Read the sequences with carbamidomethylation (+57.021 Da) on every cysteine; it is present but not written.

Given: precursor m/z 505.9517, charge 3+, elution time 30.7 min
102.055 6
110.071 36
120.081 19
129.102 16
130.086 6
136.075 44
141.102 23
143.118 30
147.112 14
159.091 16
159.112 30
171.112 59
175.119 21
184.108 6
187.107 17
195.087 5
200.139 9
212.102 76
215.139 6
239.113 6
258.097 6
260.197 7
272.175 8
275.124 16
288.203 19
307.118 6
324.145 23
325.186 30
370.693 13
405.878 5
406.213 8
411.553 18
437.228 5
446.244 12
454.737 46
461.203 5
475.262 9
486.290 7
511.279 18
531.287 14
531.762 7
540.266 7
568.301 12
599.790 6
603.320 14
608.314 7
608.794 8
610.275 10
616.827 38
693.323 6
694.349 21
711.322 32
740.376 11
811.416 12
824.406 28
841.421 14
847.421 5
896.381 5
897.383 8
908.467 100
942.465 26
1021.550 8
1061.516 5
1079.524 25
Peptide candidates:
1. VALPNLPAHQQTAR | 99%
Chemical formula: C66H110N22O19
Mass error: +1.0 ppm
Matched intensity: 43%
Neutral mass: 1514.833 Da
Termini: one end was not made by the enzyme
Fragment matches:
mz,ion
175.119,y1 +R
475.262,y4 +QTA
603.320,y5 +Q
740.376,y6 +H
370.693,y6²⁺
811.416,y7 +A
406.213,y7²⁺
908.467,y8 +P
454.737,y8²⁺
1021.550,y9 +L
511.279,y9²⁺
568.301,y10²⁺ +N
616.827,y11²⁺ +P
411.553,y11³⁺
171.112,b2 +VA
608.314,y11-NH3²⁺
143.118,a2
325.186,LPN internal
110.071,immonium H

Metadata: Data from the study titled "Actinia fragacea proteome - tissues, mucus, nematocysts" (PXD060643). The sample is from Actinia fragacea. Recorded for this sample: extract: SDT buffer protein extract, trypsin digest. Digestion was done with trypsin. The measurements were made on Q Exactive HF.